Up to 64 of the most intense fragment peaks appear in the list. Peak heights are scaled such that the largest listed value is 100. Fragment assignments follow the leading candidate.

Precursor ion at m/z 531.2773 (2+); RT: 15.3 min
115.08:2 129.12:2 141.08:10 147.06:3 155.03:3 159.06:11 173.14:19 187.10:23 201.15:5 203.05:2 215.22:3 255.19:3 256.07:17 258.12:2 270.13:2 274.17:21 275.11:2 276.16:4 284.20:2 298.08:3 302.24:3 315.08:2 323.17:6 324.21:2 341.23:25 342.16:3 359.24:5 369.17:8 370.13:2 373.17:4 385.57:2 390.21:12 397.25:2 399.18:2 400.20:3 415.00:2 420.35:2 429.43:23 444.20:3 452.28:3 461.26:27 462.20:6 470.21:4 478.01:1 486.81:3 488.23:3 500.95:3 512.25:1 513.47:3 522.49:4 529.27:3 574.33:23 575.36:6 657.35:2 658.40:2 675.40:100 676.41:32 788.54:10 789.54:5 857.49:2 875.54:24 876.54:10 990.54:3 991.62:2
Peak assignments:
  147.06 y1 +K
  276.16 y2 +E
  390.21 y3 +N
  461.26 y4 +A
  574.33 y5 +I
  675.40 y6 +T
  788.54 y7 +I
  875.54 y8 +S
  990.54 y9 +D
  187.10 b2 +AD
  274.17 b3 +S
  488.23 b5 +IT
  258.12 y2-H2O
  373.17 y3-NH3
  444.20 y4-NH3
  657.35 y6-H2O
  658.40 y6-NH3
  857.49 y8-H2O
  429.43 y8-H2O^2
  256.07 b3-H2O
  369.17 b4-H2O
  470.21 b5-H2O
  159.06 a2
  359.24 a4
  522.49 precursor-H2O^2
  370.13 b4-H2O+i
  462.20 y4+i
  575.36 y5+i
  676.41 y6+i
  789.54 y7+i
  876.54 y8+i
  991.62 y9+i
Peptide: ADSITIANEK
P(correct): 99%
Modifications: none
Chemical formula: C44H76N12O18
Theoretical neutral mass: 1060.5401 Da
Error: -0.0 ppm
Explained intensity: 76%
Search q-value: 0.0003
Source protein: cellulase (Ccel_0428, B8I5Z4)
Residues: 411-420
Protein's organism: Ruminiclostridium cellulolyticum
Residues the ladder does not order: none

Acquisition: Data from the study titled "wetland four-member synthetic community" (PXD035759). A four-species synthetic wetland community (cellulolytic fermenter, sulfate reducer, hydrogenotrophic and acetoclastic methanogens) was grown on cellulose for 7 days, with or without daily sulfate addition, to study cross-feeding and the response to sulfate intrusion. Experimental condition: organism: Ruminiclostridium cellulolyticum + Desulfovibrio vulgaris + Methanospirillum hungatei + Methanosaeta concilii; strain: H10 + Hildenborough + JF-1 + GP6; material: cells (quad-culture cell pellet); medium: modified VM medium with 10 g/L cellulose. Digestion of the proteins employed trypsin. How were the spectra acquired? On LTQ Orbitrap Elite, using HCD. Fragment tolerance: 0.5 m/z.